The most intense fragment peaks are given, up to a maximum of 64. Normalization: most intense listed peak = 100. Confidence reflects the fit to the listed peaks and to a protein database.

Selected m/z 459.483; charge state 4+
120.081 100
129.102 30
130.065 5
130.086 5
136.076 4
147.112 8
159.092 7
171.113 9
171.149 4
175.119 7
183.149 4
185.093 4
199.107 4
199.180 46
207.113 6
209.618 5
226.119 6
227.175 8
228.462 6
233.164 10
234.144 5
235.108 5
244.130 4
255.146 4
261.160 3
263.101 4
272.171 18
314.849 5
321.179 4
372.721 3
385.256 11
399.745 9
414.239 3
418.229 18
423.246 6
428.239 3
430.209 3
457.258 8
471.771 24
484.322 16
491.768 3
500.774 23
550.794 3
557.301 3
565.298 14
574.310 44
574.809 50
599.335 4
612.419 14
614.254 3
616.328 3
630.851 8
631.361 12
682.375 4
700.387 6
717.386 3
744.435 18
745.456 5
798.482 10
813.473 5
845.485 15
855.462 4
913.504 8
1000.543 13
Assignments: y1 +K (147.11), y7 (744.44), y7 2+ (372.72), y8 +T (845.49), y8 2+ (423.25), y9 2+ +P (471.77), y9 3+ (314.85), b2 +DK (244.13), b3 +W (430.21), y1-H2O (129.10), y1-NH3 (130.09), y5-NH3 (557.30), y8-H2O 2+ (414.24), b2-H2O (226.12), b5-NH3 (614.25), Imm-F (120.08), Imm-W (159.09)
Peptide call: DKWSNFDPTGLERAAK, high
Modified residues: none
Formula: C81H123N23O26
Calculated mass: 1833.9010 Da
Bond coverage: 6 of 15
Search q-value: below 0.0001
Order taken from the database: D1-K2, S4-D7, G10-A15
Likely co-fragmented peptide: LLFSDGEKVIPR/3 at m/z 458.60, with y1 (175.12), b2 (227.18), y2 (272.17), y3 (385.26), y4 (484.32), y5 (612.42), y7 (798.48), y8 (913.50), y9 (1000.54)

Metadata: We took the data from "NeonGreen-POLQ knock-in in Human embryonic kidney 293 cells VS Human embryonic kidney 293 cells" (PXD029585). Organism of origin: Homo sapiens. Nuclear extracts (5 mg) immunoprecipitated with mNeonGreen-Trap magnetic agarose beads, on-bead trypsin/LysC digestion, C18 StageTip desalting; label-free nanoLC-MS/MS on Orbitrap Exploris 480. Sample conditions: strain: HEK-293T; material: nuclear extract; extract: mNeonGreen-Trap immunoprecipitation. The digest was prepared with trypsin. Mass spectrometer: Orbitrap Exploris 480. Fragmentation method: HCD.